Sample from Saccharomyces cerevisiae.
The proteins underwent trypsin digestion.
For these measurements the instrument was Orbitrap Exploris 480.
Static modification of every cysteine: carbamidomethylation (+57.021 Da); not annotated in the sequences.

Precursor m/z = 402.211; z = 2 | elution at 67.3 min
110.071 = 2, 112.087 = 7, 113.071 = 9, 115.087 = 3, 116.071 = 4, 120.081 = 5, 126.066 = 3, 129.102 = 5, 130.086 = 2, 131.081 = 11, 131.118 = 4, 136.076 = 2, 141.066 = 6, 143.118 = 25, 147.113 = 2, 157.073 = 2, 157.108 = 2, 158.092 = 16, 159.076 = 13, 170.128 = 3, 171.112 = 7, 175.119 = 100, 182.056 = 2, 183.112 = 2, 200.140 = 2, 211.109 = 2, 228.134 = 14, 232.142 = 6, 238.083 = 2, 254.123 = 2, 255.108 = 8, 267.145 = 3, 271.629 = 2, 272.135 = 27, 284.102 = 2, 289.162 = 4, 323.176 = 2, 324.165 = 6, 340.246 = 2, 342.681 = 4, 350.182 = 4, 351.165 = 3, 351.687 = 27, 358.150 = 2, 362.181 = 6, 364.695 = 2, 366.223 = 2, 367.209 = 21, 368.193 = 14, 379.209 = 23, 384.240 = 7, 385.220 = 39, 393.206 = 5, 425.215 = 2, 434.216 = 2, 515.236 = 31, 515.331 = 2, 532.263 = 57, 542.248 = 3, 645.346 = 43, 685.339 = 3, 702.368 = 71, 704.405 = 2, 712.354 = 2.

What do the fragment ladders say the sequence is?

The precursor has m/z 402.211 and charge 2+, which gives a neutral mass of 802.407 Da.

y series read C-terminus first; origin at water plus a proton (19.018):
y1 175.119: +156.101 = R
y2 232.142: +57.023 = G
y3 379.209: +147.067 = F
y4 532.263: +153.054 = H(+15.99)
y5 645.346: +113.083 = L/I
y6 702.368: +57.022 = G
Difference between MH+ and the last y ion: 101.05 = T

The b series goes from the N-terminus, and its starting value is a proton (1.007):
b2 159.076: +158.069 = maybe A + S, or G + T; order not shown
b(n) 425.215: +266.139 = residues not identified by this step
How far from the last b ion to MH+ minus water? 360.19 = residues not identified by this step

Peptide matched to the spectrum: TGLH(ox)FGR, computed mass 802.409 Da. Telling L from I takes more than these masses.

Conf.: strong, 90%
Labelled peaks: Imm-H (110.071); Imm-R-NH3 (112.087); Imm-F (120.081); a2 (131.081); b2-H2O (141.066); int. GL-CO (143.118); y1-H2O (157.108); y1-NH3 (158.092); b2 (159.076); int. GL (171.112); y1 (175.119); y2 (232.142); int. LH(ox) (267.145); y5++ (323.176); int. GLH(ox) (324.165); y6++ (351.687); int. H(ox)FG (358.150); y3-NH3 (362.181); y3 (379.209); precursor-H2O++ (393.206); b4 (425.215); y4-NH3 (515.236); y4 (532.263); y5 (645.346); y6-NH3 (685.339); y6 (702.368)